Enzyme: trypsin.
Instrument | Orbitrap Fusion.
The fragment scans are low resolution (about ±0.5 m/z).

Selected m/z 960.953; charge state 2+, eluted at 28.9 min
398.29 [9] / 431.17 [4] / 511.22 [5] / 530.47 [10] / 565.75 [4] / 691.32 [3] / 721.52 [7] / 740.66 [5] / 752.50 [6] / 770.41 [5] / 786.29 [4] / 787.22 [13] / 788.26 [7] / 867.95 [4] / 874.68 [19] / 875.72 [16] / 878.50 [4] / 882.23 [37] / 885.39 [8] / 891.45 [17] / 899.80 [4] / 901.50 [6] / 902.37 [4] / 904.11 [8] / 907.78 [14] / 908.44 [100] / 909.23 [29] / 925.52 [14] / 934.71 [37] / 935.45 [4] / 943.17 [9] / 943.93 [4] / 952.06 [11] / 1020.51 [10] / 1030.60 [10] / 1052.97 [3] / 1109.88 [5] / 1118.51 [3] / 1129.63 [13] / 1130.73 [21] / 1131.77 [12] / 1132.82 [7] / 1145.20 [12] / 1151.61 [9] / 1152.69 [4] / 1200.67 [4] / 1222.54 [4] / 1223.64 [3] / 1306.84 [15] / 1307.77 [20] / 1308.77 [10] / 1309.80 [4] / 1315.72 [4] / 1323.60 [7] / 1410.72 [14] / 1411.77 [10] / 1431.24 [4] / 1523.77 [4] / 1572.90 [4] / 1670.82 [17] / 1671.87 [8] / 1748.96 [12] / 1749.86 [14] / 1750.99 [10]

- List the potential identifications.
  IHFLSTAMEGLDDEQSK
Confidence: near certain

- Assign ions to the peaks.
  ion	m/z
y15	1670.82
y8	891.45
y13	1410.72
prec-H2O 2+	952.06
b9	1030.60
y13 isotope	1411.77
y9	1020.51
y10	1151.61
b3	398.29
y15 isotope	1671.87
y12	1323.60
y6	721.52
b8	901.50
b7-H2O	752.50
b7	770.41
y10 isotope	1152.69
y11	1222.54
b12	1315.72
b11	1200.67
y14	1523.77
y11 isotope	1223.64

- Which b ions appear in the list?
  b3, b7, b8, b9, b11 and b12.